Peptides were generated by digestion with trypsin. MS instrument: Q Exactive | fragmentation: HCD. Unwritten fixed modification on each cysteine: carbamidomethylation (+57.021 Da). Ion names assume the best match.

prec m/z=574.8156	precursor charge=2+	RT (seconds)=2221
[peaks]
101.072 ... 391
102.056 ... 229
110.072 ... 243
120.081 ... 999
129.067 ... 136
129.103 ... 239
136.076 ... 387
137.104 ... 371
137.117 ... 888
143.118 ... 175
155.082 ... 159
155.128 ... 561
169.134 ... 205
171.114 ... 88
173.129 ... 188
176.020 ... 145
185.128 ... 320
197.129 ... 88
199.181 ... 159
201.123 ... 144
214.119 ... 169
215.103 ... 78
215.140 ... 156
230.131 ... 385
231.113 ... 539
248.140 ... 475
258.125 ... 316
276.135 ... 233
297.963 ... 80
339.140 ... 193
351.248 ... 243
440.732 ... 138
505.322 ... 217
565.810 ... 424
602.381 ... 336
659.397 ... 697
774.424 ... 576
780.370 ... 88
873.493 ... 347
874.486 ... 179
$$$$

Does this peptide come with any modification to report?
Yep: a heavy SILAC label on K11.

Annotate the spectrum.
155.128: y1
351.248: y3
505.322: y5
602.381: y6
659.397: y7
774.424: y8
873.493: y9
276.135: b2
137.117: y1-H2O
258.125: b2-H2O
780.370: b8-H2O
101.072: a1
248.140: a2
565.810: prec-H2O 2+
155.082: GP internal
169.134: PV-CO internal
197.129: PV internal
215.103: VD internal
120.081: F immonium

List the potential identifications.
1. QFVDGPPGPVK[Label:13C(6)15N(2)] (prob. 99%)

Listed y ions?
y1, y3, y5, y6, y7, y8 and y9.

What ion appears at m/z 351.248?
The signal at m/z 351.248 corresponds to y3, namely the last 3 residues (PVK), charge 1+.

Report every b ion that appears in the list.
b2.

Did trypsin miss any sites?
There are none.